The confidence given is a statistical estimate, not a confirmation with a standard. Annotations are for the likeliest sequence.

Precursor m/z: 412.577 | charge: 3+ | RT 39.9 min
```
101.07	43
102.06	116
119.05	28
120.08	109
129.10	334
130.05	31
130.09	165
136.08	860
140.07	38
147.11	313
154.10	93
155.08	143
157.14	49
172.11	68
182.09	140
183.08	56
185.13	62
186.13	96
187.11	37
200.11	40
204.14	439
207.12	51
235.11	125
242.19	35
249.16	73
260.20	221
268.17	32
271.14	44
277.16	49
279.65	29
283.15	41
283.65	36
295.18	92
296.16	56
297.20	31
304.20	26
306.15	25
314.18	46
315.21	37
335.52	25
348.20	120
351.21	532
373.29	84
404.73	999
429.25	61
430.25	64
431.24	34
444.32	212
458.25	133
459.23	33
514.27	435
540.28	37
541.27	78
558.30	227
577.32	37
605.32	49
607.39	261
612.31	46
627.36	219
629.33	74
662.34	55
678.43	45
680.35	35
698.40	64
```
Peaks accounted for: 147.11 is y_1 +K | 260.20 is y_2 +L | 373.29 is y_3 +I | 444.32 is y_4 +A | 607.39 is y_5 +Y | 304.20 is y_5(2+) | 678.43 is y_6 +A | 315.21 is b_3 +KSV | 429.25 is b_4 +N | 558.30 is b_5 +E | 279.65 is b_5(2+) | 629.33 is b_6 +A | 129.10 is y_1-H2O | 130.09 is y_1-NH3 | 242.19 is y_2-H2O | 297.20 is b_3-H2O | 540.28 is b_5-H2O | 541.27 is b_5-NH3 | 271.14 is b_5-NH3(2+) | 612.31 is b_6-NH3 | 306.15 is internal-AYA | 348.20 is internal-YAI | 102.06 is immonium E | 136.08 is immonium Y
Leading candidate: KSVNEAYAILK
ID confidence: 0.99
Modified residues: none | Molecular formula: C56H94N14O17 | Theoretical neutral mass: 1234.6921 Da | Explained intensity: 42% | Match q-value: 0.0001 | Observed mass: 1234.709 Da | Order not shown by the fragments: K1-V3

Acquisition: Conditions of this sample: material: bacterial cells; medium: meat simulation medium; time: exponential growth phase. Proteins were proteolysed with trypsin. The spectra come from Q Exactive HF-X, and fragmentation was by HCD.